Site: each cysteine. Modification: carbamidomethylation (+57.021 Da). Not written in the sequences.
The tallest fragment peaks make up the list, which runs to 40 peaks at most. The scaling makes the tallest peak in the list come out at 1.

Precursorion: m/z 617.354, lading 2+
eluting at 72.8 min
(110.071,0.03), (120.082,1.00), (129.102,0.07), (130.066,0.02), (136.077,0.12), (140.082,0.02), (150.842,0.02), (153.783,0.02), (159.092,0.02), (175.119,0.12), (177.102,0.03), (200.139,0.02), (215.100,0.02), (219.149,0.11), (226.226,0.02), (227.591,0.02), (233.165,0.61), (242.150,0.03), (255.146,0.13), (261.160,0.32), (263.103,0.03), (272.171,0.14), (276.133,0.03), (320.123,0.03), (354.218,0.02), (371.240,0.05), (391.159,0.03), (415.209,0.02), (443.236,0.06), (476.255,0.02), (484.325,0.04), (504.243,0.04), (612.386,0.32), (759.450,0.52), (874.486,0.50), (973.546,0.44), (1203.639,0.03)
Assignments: 120.08 [immonium F], 175.12 [y1], 233.17 [a2], 242.15 [int. GAL], 255.15 [y2-NH3], 261.16 [b2], 263.10 [int. DF], 272.17 [y2], 276.13 [int. FGA], 320.12 [int. DFG], 354.22 [y3-NH3], 371.24 [y3], 391.16 [int. DFGA], 484.33 [y4], 612.39 [y6], 759.45 [y7], 874.49 [y8], 973.55 [y9]
Ranked matches: {"LFVDFGALVPR": "high, 99%"}
PTMs: none; Formula: C60H92N14O14; Share of listed intensity explained: 86%; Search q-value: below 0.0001; Observed mass: 1232.693 Da; Order not fixed by the main ion series: L1-F2, G6-A7

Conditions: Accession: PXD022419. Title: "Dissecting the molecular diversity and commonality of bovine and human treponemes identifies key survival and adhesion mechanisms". Sample details: material: cell pellet. Digestion: trypsin. The data come from Q Exactive.